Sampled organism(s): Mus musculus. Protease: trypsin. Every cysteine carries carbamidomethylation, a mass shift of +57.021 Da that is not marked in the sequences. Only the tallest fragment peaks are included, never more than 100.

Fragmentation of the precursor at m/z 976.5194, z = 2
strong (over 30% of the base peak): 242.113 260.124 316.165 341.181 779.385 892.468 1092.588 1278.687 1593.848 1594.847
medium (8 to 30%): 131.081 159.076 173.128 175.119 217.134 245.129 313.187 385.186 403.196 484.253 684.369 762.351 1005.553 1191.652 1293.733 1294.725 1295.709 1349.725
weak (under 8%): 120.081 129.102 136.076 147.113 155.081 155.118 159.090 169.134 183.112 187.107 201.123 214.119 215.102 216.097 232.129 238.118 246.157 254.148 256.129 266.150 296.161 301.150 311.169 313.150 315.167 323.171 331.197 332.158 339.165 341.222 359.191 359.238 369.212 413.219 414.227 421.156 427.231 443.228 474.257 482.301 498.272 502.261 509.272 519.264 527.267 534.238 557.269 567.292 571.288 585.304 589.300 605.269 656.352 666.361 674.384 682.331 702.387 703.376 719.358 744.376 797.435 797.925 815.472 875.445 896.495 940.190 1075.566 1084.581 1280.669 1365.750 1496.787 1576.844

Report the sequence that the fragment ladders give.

Neutral precursor mass: 1951.024 Da, from m/z 976.5194 at charge 2+.

In the y series, reading runs from the C-terminus and begins at water plus a proton (19.018):
y1 175.119: +156.101 = R
y2 246.157: +71.038 = A
y3 359.238: +113.081 = L/I
y4 519.264: +160.026 = C(+57.02)
y5 682.331: +163.067 = Y
y6 779.385: +97.054 = P
y7 892.468: +113.083 = L/I
y8 1005.553: +113.085 = L/I
y9 1092.588: +87.035 = S
y10 1191.652: +99.064 = V
y11 1278.687: +87.035 = S
y12 1349.725: +71.038 = A
y13 1496.787: +147.062 = F
y14 1593.848: +97.061 = P
Delta (MH+ - last y): 358.18 = a gap, left open

For the b series, read from the N-terminus and start from a proton (1.007):
b2 159.076: +158.069 = possibly A + S, or G + T
b3 260.124: +101.048 = T
b4 359.191: +99.067 = V

Partial sequence: (158.069 Da)TVPFASVSLLPYCLAR. Each L may be isoleucine.

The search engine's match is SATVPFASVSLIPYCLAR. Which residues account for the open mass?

Gap 158.069 -> SA (158.069)
The whole peptide comes to 1951.024 Da, against 1951.024 measured.

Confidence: very high, 99%
Matched peaks: 779.39 is y6; 1594.85 is y14 13C; 242.11 is b3-H2O; 1593.85 is y14; 1092.59 is y9; 260.12 is b3; 341.18 is b4-H2O; 1278.69 is y11; 892.47 is y7; 316.17 is PFA internal; 217.13 is PF-CO internal; 245.13 is PF internal; 1191.65 is y10; 1349.73 is y12; 159.08 is b2; 1005.55 is y8; 403.20 is PFAS internal; 175.12 is y1; 173.13 is TV-CO internal; 762.35 is y6-NH3; 131.08 is a2; 120.08 is imm(F); 136.08 is imm(Y); 1496.79 is y13; 331.20 is a4; 666.36 is y12-H2O++; 589.30 is PFASVS internal; 797.44 is y14++; 359.19 is b4; 232.13 is a3; 201.12 is TV internal; 369.21 is ATVP internal; 187.11 is SV internal; 421.16 is PYC internal; 585.30 is b6-H2O; 359.24 is y3; 183.11 is TV-H2O internal; 246.16 is y2; 534.24 is IPYC internal; 519.26 is y4; 875.45 is y7-NH3; 682.33 is y5; 1075.57 is y9-NH3